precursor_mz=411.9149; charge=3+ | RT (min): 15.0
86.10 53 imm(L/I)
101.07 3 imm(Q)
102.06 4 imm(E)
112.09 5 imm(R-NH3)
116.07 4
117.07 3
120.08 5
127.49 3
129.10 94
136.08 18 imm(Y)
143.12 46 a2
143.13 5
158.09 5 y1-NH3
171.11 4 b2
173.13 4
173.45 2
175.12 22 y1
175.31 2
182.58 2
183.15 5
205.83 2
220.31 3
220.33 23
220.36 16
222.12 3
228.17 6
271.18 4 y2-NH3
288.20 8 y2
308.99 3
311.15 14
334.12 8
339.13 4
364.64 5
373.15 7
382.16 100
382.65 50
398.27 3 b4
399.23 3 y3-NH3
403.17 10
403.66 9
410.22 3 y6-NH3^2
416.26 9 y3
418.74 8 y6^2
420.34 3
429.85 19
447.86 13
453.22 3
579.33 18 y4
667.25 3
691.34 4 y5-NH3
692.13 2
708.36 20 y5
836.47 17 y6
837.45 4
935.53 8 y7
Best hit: GLKVKEYQLR (99%)
Elemental formula: C56H96N16O15 | Calculated monoisotopic mass: 1232.7241 Da | Mass error: -1.0 ppm | Explained intensity: 38% | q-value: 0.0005

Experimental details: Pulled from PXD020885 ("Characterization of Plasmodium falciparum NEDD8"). Source species: Saccharomyces cerevisiae. Sample conditions: strain: BY4741; material: anti-HA immunoprecipitate of cell lysate; genotype: rub1 deletion expressing HA-tagged yeast Rub1; treatment: anti-HA immunoprecipitation; medium: YPD; extract: in-gel tryptic digest. Digest: trypsin. Peptides were fragmented with HCD and the spectra were recorded on Q Exactive HF.